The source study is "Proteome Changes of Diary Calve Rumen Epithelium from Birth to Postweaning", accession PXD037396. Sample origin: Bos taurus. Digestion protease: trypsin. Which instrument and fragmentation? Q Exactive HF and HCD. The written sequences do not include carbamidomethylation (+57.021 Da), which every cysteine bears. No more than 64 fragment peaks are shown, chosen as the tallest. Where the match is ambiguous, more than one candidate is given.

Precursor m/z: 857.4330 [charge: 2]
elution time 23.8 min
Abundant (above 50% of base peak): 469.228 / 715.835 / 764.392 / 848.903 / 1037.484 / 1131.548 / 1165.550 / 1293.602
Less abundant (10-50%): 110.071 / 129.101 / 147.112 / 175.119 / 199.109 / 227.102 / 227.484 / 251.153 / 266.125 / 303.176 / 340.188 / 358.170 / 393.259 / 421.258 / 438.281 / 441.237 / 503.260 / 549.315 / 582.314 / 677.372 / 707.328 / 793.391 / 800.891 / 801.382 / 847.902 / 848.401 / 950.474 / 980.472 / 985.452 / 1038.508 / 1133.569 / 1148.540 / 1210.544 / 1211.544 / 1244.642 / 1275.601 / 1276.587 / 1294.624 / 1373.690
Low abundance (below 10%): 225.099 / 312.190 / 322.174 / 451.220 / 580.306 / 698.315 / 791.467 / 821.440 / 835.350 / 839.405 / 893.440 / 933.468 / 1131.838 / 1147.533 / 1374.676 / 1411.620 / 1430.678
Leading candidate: LGLHQQGSEPSYLER
How sure: 0.99
PTMs: none; Calculated monoisotopic mass: 1712.8482 Da; Precursor error: +1.9 ppm; Backbone bonds with an ion: 10 of 14; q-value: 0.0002; Protein: WD repeat-containing protein 18 (WDR18, Q3SZD4); Location: 361-375; Organism: Bos taurus; Order not shown by the fragments: G2-L3, P10-S11, Y12-E14
Fragment matches: y1+ +R = 175.12, y4+ +YLE = 580.31, y6+ +PS = 764.39, y7+ +E = 893.44, y8+ +S = 980.47, y9+ +G = 1037.48, y10+ +Q = 1165.55, y11+ +Q = 1293.60, y12+ +H = 1430.68, y12++ = 715.84, y14++ +GL = 800.89, b4+ = 421.26, b5+ +Q = 549.32, b6+ +Q = 677.37, b8+ +GS = 821.44, b9+ +E = 950.47, y10-H2O+ = 1147.53, y10-NH3+ = 1148.54, y11-H2O+ = 1275.60, y11-NH3+ = 1276.59, y12-NH3++ = 707.33, a4+ = 393.26, precursor-NH3++ = 848.90, EP-CO internal = 199.11, EP internal = 227.10, LH internal = 251.15, HQ internal = 266.13, immonium H = 110.07